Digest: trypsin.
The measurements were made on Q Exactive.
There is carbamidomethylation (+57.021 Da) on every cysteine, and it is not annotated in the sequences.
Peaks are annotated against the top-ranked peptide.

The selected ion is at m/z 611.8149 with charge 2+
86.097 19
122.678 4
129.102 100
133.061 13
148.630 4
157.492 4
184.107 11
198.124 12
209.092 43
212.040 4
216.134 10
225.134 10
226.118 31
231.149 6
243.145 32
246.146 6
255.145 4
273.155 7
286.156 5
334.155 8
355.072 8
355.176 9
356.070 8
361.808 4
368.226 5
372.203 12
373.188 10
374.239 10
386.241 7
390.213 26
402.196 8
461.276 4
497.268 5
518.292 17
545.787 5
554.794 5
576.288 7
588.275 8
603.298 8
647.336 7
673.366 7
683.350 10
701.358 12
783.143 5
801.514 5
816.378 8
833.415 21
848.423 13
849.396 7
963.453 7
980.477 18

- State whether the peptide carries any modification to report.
  No, there is none to report.

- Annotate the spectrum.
  133.061 (y1) | 246.146 (y2) | 374.239 (y3) | 461.276 (y4) | 518.292 (y5) | 647.336 (y6) | 833.415 (y7) | 980.477 (y8) | 554.794 (y9^2+) | 243.145 (b2) | 390.213 (b3) | 576.288 (b4) | 849.396 (b7) | 545.787 (b9^2+) | 816.378 (y7-17) | 963.453 (y8-17) | 225.134 (b2-18) | 226.118 (b2-17) | 372.203 (b3-18) | 373.188 (b3-17) | 603.298 (parent-17^2+) | 198.124 (internal SK-18) | 216.134 (internal SK) | 255.145 (internal GSK-18) | 273.155 (internal GSK) | 334.155 (internal FW) | 386.241 (internal GSKI) | 402.196 (internal EGSK) | 86.097 (Imm-L/I)

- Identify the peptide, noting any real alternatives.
  NKFWEGSKIN
ID confidence: 0.99